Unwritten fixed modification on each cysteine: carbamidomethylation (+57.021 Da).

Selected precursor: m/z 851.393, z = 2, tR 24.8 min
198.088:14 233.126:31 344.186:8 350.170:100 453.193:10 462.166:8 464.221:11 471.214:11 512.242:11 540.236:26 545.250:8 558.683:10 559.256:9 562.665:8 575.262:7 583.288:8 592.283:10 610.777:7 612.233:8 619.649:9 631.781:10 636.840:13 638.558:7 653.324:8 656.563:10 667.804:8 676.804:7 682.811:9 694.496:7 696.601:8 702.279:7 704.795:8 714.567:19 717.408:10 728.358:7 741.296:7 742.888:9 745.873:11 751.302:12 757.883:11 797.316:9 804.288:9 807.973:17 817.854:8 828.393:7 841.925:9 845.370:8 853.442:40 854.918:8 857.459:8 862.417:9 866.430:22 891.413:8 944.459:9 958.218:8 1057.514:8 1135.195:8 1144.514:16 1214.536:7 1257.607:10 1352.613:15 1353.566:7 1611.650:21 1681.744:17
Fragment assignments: 350.170: y3, 540.236: b7-H2O, 1144.514: y12, 1352.613: b16, 512.242: internal-PAASAN, 471.214: b6, 464.221: y4, 1214.536: y13-NH3
Top candidate: GSTGPASPDAPAASANPYA (0.60)
Precursor neutral mass: 1700.771 Da

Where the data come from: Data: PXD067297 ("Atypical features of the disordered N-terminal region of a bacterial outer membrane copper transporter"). Source organism: Caulobacter vibrioides NA1000. The sample: strain: NA1000; medium: PYE. The protein sample was treated with trypsin for digestion. The instrument in this experiment was timsTOF Pro.